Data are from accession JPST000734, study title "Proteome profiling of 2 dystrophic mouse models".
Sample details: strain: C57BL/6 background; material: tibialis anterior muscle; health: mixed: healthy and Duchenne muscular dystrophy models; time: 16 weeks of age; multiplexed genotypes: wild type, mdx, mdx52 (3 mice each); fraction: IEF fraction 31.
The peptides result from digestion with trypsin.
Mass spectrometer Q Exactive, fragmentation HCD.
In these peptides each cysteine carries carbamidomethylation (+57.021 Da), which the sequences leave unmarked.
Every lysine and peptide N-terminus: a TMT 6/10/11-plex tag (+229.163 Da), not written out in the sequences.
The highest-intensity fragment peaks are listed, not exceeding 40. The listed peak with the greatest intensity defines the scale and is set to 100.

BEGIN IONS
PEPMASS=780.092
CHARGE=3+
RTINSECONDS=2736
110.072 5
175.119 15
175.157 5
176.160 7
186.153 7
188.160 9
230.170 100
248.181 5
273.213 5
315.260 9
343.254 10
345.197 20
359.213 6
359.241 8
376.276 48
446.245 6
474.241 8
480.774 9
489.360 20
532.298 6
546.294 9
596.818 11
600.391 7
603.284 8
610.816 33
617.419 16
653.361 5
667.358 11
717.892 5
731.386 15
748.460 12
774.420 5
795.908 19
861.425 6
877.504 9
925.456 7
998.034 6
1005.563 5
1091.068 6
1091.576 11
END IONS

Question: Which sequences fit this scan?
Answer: DEEKMELQEMQLK
Probability correct: 0.99
Alternatives: n/a

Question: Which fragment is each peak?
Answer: 230.170 (cleaved tag) | 345.197 (b1) | 376.276 (y1) | 446.245 (a2) | 474.241 (b2) | 480.774 (b4 2+) | 489.360 (y2) | 546.294 (b5 2+) | 600.391 (y3-NH3) | 603.284 (b3) | 610.816 (b6 2+) | 617.419 (y3) | 667.358 (b7 2+) | 731.386 (b8 2+) | 748.460 (y4) | 774.420 (p-NH3 3+) | 795.908 (b9 2+) | 861.425 (b10 2+) | 877.504 (y5) | 925.456 (b11 2+) | 1005.563 (y6) | 1091.576 (b5)

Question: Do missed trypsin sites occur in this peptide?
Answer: 1, on the C-terminal side of K4.

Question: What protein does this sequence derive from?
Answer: Tropomyosin beta chain (Tpm2, P58774), residues 137 to 149.

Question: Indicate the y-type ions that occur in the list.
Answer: y1, y2, y3, y4, y5 and y6.

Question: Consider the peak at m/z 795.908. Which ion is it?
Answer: At m/z 795.908: b9 2+, corresponding to the first 9 residues (DEEKMELQE), charge 2+.